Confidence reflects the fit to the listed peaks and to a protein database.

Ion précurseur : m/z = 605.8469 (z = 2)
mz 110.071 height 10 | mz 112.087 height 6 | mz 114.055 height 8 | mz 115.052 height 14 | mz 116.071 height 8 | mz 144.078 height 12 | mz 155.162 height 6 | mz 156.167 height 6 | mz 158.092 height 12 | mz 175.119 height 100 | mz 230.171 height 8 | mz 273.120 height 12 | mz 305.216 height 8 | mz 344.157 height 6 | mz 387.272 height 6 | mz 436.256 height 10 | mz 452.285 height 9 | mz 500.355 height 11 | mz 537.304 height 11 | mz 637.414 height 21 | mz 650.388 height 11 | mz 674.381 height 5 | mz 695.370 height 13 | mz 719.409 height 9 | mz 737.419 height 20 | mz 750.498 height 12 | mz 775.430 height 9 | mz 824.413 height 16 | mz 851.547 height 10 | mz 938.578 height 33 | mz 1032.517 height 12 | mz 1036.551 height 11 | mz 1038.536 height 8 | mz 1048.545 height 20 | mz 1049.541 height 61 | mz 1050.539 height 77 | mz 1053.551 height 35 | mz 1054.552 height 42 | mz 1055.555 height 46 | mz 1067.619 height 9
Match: (tmtpro)-MTLSLADR, probability 99%
Error: +6.6 ppm
Intensity explained: 30%
Backbone bonds with an ion: 5 of 7
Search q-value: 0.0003
Source protein: RNA polymerase-associated protein LEO1 (LEO1, Q8WVC0)
Species: Homo sapiens
Precursor neutral mass: 1209.679 Da
Peak annotations:
- imm(R-NH3), 112.09
- y1-NH3+, 158.09
- y1+, 175.12
- y2-NH3+, 273.12
- cleaved tag, 305.22
- y3-NH3+, 344.16
- b1+, 436.26
- b2+, 537.30
- b3+, 650.39
- y6+, 674.38
- b4-H2O+, 719.41
- b4+, 737.42
- y7+, 775.43

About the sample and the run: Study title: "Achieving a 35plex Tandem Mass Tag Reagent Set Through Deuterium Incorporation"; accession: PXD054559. Material from Homo sapiens was analysed. Conditions of this sample: material: cells. For digestion, trypsin was used. The peptide ions were fragmented by HCD.